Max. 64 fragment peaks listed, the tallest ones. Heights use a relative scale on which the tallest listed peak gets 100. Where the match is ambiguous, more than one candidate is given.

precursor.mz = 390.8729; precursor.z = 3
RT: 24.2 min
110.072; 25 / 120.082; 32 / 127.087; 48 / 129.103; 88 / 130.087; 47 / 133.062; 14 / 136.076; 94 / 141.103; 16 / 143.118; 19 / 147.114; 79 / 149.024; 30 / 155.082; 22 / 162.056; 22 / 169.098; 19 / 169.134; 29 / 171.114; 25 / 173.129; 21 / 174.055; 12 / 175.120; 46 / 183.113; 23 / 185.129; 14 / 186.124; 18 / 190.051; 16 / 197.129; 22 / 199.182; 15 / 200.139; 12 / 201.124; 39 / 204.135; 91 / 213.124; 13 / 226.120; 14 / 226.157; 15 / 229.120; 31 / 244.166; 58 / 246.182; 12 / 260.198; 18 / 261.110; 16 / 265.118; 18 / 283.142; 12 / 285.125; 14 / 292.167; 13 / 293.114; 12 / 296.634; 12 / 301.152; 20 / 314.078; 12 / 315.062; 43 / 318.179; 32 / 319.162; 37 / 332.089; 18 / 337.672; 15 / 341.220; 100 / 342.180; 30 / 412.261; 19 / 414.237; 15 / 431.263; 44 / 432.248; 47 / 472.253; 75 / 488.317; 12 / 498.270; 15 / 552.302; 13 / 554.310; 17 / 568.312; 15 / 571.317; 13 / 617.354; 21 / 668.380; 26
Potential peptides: {"GPQVYT[Dehydrated]MAPPK": 0.80}
Measured neutral mass: 1169.597 Da
Marked peaks: 127.087 -> a2 | 129.103 -> y1-H2O | 130.087 -> y1-NH3 | 136.076 -> imm. Y | 147.114 -> y1 | 155.082 -> b2 | 171.114 -> y3^2 | 226.157 -> y2-H2O | 244.166 -> y2 | 283.142 -> b3 | 341.220 -> y3 | 412.261 -> y4

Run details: Organism: Homo sapiens. The protein sample was treated with trypsin for digestion. Acquisition: HCD on Q Exactive.